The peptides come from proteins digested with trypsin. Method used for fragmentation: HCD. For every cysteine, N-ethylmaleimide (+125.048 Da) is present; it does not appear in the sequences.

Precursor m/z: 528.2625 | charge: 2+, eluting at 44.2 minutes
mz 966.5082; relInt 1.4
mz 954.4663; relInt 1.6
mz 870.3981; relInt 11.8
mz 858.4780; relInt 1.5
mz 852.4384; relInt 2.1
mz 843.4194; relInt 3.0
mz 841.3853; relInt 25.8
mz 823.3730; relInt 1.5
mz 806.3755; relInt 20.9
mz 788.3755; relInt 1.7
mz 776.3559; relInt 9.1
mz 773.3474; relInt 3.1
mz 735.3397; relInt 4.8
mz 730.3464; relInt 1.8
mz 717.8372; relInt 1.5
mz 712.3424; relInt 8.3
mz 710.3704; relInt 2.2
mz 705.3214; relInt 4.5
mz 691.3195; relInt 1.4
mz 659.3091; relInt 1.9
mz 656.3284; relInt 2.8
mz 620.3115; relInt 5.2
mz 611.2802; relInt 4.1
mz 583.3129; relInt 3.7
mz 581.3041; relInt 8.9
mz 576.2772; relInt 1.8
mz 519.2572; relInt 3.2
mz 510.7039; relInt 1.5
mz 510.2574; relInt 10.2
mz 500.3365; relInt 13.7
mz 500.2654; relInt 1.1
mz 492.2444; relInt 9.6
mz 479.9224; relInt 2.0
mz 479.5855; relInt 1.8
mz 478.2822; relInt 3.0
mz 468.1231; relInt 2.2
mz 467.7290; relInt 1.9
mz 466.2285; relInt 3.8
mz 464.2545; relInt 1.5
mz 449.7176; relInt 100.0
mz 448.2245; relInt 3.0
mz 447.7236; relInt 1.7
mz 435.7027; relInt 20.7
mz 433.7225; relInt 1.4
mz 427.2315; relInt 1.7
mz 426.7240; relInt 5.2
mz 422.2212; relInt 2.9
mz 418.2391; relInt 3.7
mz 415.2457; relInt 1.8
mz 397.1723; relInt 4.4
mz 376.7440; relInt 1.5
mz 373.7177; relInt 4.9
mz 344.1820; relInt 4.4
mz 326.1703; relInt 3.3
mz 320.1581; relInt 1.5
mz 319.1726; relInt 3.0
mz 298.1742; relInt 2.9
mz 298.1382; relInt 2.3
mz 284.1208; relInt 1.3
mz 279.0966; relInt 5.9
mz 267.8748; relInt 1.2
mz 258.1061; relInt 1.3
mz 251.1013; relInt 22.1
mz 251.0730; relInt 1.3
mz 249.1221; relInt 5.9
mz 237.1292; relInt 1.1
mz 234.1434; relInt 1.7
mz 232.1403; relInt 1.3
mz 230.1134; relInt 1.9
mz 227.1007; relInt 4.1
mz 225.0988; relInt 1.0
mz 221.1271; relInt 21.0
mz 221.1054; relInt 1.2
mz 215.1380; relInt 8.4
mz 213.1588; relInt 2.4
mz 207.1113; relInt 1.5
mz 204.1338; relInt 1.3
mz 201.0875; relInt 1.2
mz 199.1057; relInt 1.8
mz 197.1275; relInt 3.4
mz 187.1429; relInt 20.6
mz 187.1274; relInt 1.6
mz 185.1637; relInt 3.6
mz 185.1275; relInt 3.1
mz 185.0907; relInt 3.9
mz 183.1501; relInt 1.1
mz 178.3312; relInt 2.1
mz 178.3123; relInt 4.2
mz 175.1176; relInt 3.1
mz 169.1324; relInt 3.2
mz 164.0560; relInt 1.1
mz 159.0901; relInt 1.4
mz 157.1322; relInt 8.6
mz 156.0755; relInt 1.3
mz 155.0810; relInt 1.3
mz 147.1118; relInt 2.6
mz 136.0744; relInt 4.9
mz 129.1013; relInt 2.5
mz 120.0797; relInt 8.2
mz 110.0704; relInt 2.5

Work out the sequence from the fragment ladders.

The neutral mass of the precursor (m/z 528.2625, 2+) is 1054.510 Da.

Series: y; read from: C-terminus; start: water plus a proton (19.018):
y1 175.1176: +156.0998 = R
y2 232.1403: +57.0227 = G
y3 319.1726: +87.0323 = S
y4 418.2391: +99.0665 = V
y5 581.3041: +163.0650 = Y
y6 712.3424: +131.0383 = M
y7 841.3853: +129.0429 = E
y8 954.4663: +113.0810 = L/I
From the final y ion to the full peptide (MH+): 101.05 = T

We read the b series from the N-terminus, starting from a proton (1.007):
b2 215.1380: +214.1307 = a gap consistent with L/I + T
b3 344.1820: +129.0440 = E

TLEMYVSGR, calculated mass 1054.512 Da, is the peptide that was matched. The ladders do not distinguish L from I.

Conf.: firm
Fragment annotation: 841.3853 = y7, 806.3755 = b7-H2O, 187.1429 = a2, 581.3041 = y5, 215.1380 = b2, 712.3424 = y6, 136.0744 = immonium Y, 344.1820 = b3, 418.2391 = y4, 197.1275 = b2-H2O, 326.1703 = b3-H2O, 519.2572 = precursor-H2O 2+, 175.1176 = y1, 319.1726 = y3, 954.4663 = y8, 823.3730 = y7-H2O, 232.1403 = y2